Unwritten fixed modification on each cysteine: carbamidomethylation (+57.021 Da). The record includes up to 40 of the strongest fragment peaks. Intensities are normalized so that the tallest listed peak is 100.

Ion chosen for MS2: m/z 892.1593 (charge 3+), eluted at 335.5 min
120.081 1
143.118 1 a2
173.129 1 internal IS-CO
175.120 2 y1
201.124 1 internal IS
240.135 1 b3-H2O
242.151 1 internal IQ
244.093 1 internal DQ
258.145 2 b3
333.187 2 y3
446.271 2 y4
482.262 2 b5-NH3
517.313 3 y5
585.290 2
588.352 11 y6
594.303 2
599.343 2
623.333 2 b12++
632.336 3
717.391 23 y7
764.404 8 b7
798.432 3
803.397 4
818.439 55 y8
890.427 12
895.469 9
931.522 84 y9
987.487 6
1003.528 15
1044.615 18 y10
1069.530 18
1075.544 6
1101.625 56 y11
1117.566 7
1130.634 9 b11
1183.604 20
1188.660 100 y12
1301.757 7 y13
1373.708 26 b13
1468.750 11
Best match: GISIQQHPGLVDQLSGILTEAALSAR [99%]
Calculated mass: 2673.4450 Da
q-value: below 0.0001
Species: Toxoplasma gondii
Residues the ladder does not order: G1-S3, I4-H7, P8-V11, S24-A25

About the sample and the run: Organisms in this study: Homo sapiens and Toxoplasma gondii RH. Conditions of this sample: strain: RH AP2XII-1 mAID / AP2XI-2 mAID; material: infected human foreskin fibroblast cells; genotype: AP2XII-1 and AP2XI-2 conditional double knockdown (auxin-inducible degron); treatment: indole-3-acetic acid (AP2 depletion); time: 48 h; medium: DMEM with 10% fetal bovine serum. Proteolytic enzyme: trypsin. Instrument of acquisition: Q Exactive HF.